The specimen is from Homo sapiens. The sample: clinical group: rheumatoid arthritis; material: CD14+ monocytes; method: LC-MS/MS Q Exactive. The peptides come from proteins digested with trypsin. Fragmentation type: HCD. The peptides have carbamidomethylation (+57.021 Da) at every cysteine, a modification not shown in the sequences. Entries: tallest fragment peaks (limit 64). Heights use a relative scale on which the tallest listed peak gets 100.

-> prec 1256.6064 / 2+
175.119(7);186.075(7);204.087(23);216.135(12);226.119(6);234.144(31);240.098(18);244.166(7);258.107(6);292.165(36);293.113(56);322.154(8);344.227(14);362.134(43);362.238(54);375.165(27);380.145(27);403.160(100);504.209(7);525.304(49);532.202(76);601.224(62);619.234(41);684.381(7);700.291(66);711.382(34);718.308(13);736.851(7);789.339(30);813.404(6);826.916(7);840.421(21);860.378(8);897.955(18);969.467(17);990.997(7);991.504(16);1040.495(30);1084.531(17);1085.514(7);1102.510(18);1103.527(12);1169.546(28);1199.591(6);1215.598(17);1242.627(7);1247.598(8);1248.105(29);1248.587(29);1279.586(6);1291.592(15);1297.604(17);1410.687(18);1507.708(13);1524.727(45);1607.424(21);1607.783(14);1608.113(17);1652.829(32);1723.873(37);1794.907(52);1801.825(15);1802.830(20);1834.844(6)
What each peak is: y2 +SK at 234.144, y3 +K at 362.238, y4 +Y at 525.304, y5 +W at 711.382, y6 +E at 840.421, y7 +E at 969.467, y8 +A at 1040.495, y9 +E at 1169.546, y10 +Q at 1297.604, y11 +L at 1410.687, y12 +N at 1524.727, y13 +K at 1652.829, y13^2+ at 826.916, y14 +A at 1723.873, y15 +A at 1794.907, y15^2+ at 897.955, y17^2+ +SV at 990.997, b2 +[-17.0265]-QQ at 240.098, b3 +Y at 403.160, b4 +E at 532.202, b5 +S at 619.234, b6 +V at 718.308, b7 +A at 789.339, b8 +A at 860.378, b10 +KN at 1102.510, b11 +L at 1215.598, b13^2+ +QE at 736.851, b16 +AEE at 1801.825, y2-H2O at 216.135, y3-H2O at 344.227, y10-H2O at 1279.586, y12-NH3 at 1507.708, b5-H2O at 601.224, b6-H2O at 700.291, a3 at 375.165, a4 at 504.209, precursor-H2O^2+ at 1247.598, int QE at 258.107, int YK at 292.165, int YE at 293.113, int YES-H2O at 362.134, int YES at 380.145, y17^2+ isotope at 991.504, b16 isotope at 1802.830
ID: [-17.0265]-QQYESVAAKNLQEAEEWYKSK 0.99
Calculated monoisotopic mass: 2511.1918 Da
Precursor mass error: +2.6 ppm
Explained intensity: 83%
Cleavages seen: 18 of 20
Protein match: Vimentin (VIM, P08670)
Residues: 274-294